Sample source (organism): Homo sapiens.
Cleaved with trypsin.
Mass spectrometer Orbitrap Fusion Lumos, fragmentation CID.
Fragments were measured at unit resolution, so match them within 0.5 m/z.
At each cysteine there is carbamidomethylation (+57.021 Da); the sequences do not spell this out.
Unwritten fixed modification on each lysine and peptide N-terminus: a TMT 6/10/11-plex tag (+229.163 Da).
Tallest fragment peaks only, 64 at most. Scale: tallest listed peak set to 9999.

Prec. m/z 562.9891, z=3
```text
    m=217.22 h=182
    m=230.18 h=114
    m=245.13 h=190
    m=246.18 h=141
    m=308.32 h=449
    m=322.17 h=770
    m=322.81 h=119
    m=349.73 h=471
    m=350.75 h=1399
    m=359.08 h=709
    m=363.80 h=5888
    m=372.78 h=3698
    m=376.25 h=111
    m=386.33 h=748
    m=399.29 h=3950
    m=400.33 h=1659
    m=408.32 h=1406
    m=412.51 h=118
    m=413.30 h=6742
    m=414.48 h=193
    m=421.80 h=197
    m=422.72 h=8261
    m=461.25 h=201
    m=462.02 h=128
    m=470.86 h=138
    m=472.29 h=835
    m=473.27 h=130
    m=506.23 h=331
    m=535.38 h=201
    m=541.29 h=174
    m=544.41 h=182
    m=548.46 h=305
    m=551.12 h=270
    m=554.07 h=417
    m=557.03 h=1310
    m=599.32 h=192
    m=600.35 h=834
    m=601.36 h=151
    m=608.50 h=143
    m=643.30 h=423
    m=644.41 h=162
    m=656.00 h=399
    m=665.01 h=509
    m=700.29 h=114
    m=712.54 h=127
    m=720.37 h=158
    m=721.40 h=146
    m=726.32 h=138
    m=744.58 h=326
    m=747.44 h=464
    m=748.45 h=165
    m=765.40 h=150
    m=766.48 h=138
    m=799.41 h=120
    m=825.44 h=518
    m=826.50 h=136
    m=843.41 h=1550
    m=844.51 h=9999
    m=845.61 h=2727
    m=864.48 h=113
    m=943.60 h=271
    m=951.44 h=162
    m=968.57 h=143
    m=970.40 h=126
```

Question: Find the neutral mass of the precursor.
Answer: 1685.945 Da. Working: subtract the proton mass 1.00728 from the m/z, then multiply by 3.

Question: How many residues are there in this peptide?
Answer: 12 residues long.

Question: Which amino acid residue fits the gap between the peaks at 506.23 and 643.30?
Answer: They sit 137.07 apart, and that matches histidine (H) (residue mass 137.06).

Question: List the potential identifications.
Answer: EFHTVPFQLLAR, firm

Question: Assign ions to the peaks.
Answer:
  322.17 b_3++
  372.78 b_4++
  422.72 y_7++
  472.29 y_4
  473.27 y_4 isotope
  506.23 b_2
  535.38 b_7-H2O++
  557.03 precursor-H2O+++
  600.35 y_5
  601.36 y_5 isotope
  643.30 b_3
  644.41 b_3 isotope
  747.44 y_6
  748.45 y_6 isotope
  825.44 b_5-H2O
  826.50 b_5-H2O isotope
  843.41 b_5
  844.51 y_7
  845.61 y_7 isotope
  943.60 y_8

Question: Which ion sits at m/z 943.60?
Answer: m/z 943.60 is y_8: the last 8 residues (VPFQLLAR), charge 1+.

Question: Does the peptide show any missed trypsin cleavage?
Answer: None present.

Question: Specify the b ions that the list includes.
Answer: b2, b3, b4 and b5.